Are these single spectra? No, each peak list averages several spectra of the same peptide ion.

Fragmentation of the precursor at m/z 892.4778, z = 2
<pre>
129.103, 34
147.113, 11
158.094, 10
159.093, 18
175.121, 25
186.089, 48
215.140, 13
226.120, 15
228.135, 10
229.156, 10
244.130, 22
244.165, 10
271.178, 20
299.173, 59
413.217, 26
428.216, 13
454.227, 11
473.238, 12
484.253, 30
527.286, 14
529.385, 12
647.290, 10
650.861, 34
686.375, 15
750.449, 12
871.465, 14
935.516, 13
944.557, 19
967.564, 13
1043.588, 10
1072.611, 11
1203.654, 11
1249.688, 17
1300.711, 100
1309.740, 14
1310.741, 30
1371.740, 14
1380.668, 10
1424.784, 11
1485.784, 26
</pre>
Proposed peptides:
#1 (carb)-AAINAPMQGTAADIIKR (99%)
Calculated mass: 1782.9411 Da
Protein match: DNA polymerase I (polA, P00582)
Location: 842-858
Order not fixed by the main ion series: A1-A2, G9-D13, I14-K16
Ions assigned: 158.094 a2, 175.121 y1, 186.089 b2, 226.120 int(TAA-H2O), 228.135 int(IN), 244.130 int(TAA), 271.178 a3, 299.173 b3, 413.217 b4, 484.253 b5, 529.385 y4, 650.861 y12++, 686.375 y13++, 944.557 y9, 1072.611 y10, 1203.654 y11, 1300.711 y12, 1371.740 y13, 1485.784 y14

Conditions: Source organism: Escherichia coli. The data were collected using HCD fragmentation.